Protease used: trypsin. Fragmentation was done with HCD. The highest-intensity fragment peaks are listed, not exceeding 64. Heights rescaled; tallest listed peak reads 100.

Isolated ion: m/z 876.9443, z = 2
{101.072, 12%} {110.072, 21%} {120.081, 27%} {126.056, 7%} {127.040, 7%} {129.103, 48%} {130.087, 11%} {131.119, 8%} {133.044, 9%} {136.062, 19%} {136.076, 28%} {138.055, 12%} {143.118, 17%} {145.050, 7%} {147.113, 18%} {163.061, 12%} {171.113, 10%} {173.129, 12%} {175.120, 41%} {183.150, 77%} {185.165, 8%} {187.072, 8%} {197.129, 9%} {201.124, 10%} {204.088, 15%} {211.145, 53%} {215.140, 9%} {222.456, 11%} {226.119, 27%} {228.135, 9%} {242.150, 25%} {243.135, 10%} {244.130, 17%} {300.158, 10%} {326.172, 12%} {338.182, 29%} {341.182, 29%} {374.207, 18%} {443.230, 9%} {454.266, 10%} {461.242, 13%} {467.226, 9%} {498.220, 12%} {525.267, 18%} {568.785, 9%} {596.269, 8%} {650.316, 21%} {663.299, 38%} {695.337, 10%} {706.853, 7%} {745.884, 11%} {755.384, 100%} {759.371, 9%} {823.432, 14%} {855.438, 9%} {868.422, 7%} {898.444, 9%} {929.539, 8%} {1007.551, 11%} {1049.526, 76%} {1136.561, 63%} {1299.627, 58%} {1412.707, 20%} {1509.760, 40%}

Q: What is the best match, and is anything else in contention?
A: [Carbamyl]-SLPIYSPEKVEEYR, secure, 99%

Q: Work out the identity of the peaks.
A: [(755.38, "y12^2"), (183.15, "LP-CO internal"), (1049.53, "y8"), (1136.56, "y9"), (1299.63, "y10"), (211.15, "LP internal"), (175.12, "y1"), (1509.76, "y12"), (341.18, "b3"), (338.18, "y2"), (136.08, "Y immonium"), (226.12, "b2-H2O"), (650.32, "y10^2"), (1412.71, "y11"), (374.21, "PIY internal"), (525.27, "y8^2"), (244.13, "b2"), (823.43, "y6"), (461.24, "PIYS internal"), (695.34, "y5"), (454.27, "b4"), (467.23, "y3"), (568.79, "y9^2"), (596.27, "y4"), (706.85, "y11^2")]

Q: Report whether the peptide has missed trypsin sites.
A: The count is 1, after K9.

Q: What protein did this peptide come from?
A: Unconventional myosin-Ib (MYO1B, O43795), residues 60 to 73.

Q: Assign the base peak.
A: The annotation at m/z 755.384 is y12^2, which stands for the last 12 residues (PIYSPEKVEEYR), charge 2+.

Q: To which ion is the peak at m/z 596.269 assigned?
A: The ion y4 accounts for m/z 596.269: the last 4 residues (EEYR), charge 1+.